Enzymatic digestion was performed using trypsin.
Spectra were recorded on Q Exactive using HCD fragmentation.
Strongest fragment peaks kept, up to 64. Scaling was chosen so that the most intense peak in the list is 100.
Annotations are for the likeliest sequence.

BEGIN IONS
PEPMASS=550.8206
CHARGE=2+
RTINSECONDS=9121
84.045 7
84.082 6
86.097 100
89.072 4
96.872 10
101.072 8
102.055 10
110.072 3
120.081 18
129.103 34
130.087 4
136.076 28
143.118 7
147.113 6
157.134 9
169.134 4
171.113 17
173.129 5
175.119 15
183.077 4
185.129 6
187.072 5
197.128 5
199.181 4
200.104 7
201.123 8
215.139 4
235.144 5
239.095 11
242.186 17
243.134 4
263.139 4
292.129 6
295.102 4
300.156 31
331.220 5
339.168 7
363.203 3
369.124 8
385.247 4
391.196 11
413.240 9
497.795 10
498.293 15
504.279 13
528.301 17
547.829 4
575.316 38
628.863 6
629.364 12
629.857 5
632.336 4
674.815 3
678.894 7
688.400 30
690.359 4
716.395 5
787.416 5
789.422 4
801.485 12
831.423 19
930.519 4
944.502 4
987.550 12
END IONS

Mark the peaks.
y1 = 175.12; y3 = 391.20; y4 = 504.28; y5 = 575.32; y6 = 688.40; y7 = 801.49; y8 = 930.52; y9 = 987.55; b2 = 171.11; b3 = 300.16; b4 = 413.24; a2 = 143.12; a4 = 385.25; int LA-CO = 157.13; int LS-CO = 173.13; int LA = 185.13; int GE = 187.07; int LS = 201.12; int EL-CO = 215.14; int EL = 243.13; imm(E-H2O) = 84.05; imm(L/I) = 86.10; imm(E) = 102.06

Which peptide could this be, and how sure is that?
LGELLALSER, 99%

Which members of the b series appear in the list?
b2, b3 and b4.

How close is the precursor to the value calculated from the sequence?
From the calculated m/z, 550.8191, an error of +2.7 ppm follows.

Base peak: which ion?
At m/z 86.097: imm(L/I), corresponding to the immonium ion of leucine or isoleucine.

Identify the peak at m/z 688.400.
It is y6 at m/z 688.400: the last 6 residues (LALSER), charge 1+.